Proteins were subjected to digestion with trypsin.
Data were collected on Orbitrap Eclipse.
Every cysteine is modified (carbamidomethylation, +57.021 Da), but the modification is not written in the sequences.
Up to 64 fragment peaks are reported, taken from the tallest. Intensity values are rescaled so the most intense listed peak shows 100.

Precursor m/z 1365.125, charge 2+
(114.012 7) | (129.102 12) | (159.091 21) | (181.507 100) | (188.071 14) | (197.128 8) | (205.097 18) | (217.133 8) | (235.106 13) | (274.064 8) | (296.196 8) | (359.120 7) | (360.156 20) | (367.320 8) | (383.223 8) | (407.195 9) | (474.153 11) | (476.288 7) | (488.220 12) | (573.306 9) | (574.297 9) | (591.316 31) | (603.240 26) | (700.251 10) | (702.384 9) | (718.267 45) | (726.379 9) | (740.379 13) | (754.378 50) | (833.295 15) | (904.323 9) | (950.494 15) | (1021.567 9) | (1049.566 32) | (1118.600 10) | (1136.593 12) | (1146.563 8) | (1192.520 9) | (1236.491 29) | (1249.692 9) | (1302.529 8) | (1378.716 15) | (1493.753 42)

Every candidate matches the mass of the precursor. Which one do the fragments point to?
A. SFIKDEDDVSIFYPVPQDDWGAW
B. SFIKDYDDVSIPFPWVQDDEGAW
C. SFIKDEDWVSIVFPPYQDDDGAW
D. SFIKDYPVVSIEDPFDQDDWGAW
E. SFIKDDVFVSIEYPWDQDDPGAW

SFIKDYPVVSIEDPFDQDDWGAW (D). The counts of b and y ions that match are 4 for A, 5 for B, 4 for C, 12 for D and 4 for E.

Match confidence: 99%
Ion assignments: 159.091 -> immonium W; 197.128 -> int PV; 205.097 -> y1; 235.106 -> b2; 296.196 -> int PVV; 359.120 -> int DQD; 360.156 -> int DPF; 407.195 -> int KDY; 476.288 -> b4; 573.306 -> b5-H2O; 574.297 -> b5-NH3; 591.316 -> b5; 603.240 -> int PFDQD; 718.267 -> int PFDQDD; 726.379 -> a6; 754.378 -> b6; 950.494 -> b8; 1021.567 -> a9; 1049.566 -> b9; 1118.600 -> b10-H2O; 1136.593 -> b10; 1236.491 -> y10; 1249.692 -> b11; 1378.716 -> b12; 1493.753 -> b13